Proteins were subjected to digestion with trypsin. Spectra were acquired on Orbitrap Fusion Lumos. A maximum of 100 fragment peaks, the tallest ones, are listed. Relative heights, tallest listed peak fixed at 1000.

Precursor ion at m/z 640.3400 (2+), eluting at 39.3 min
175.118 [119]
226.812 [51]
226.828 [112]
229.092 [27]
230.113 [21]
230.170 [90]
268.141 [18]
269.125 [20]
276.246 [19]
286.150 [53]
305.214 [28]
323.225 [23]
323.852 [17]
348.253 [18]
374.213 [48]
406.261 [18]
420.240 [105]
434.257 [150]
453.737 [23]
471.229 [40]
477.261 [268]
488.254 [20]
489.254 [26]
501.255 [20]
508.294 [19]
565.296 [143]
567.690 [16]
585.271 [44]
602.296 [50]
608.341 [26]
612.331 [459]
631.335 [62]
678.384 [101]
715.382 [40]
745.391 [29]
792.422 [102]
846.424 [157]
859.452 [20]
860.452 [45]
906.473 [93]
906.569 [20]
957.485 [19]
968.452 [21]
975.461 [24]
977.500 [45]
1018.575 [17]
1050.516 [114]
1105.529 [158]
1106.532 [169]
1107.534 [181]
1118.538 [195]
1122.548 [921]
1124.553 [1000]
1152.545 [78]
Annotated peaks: 175.118 -> y1 +R, 374.213 -> y3 +AQ, 488.254 -> y4 +N, 602.296 -> y5 +N, 715.382 -> y6 +L, 846.424 -> y7 +M, 434.257 -> b1 +(+304.21)-Q(+0.98), 565.296 -> b2 +M, 678.384 -> b3 +L, 792.422 -> b4 +N, 906.473 -> b5 +N, 977.500 -> b6 +A, 286.150 -> y2-NH3, 471.229 -> y4-NH3, 585.271 -> y5-NH3, 406.261 -> a1, 631.335 -> prec-H2O^2, 305.214 -> cleaved tag
Candidates, best first:
  (+304.21)-Q(+0.98)MLNNAQR | 0.99
PTMs: a TMTpro tag on the N-terminus and deamidation on Q1
Elemental formula: C46[13C]7H91N15[15N]2O17S
Monoisotopic mass: 1278.6675 Da
Error: -1.6 ppm
Explained intensity: 23%
Cleavages seen: 7 of 7
Observed mass: 1278.665 Da